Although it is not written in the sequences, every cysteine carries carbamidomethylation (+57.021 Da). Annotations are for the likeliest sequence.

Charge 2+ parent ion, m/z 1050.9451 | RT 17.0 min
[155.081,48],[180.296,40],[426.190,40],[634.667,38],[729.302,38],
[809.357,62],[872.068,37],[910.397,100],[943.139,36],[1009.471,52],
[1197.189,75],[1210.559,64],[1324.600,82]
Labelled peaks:
y7 809.357
y8 910.397
y9 1009.471
y11 1210.559
y12 1324.600
b2 155.081
Candidates:
* GPYENSENSNVTSESEETK (confidence 90%)
Mods: none | Precursor mass error: -0.5 ppm | Explained intensity: 57% | Backbone bonds with an ion: 6 of 18 | Measured neutral mass: 2099.876 Da | Termini: one end was not made by the enzyme | Order not shown by the fragments: G1-P2, Y3-E7, S9-N10, S13-K19

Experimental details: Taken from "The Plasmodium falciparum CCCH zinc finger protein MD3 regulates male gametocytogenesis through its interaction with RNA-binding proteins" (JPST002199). Sample details: organism: Plasmodium falciparum. Peptides were generated by digestion with trypsin. Fragmentation was carried out by HCD.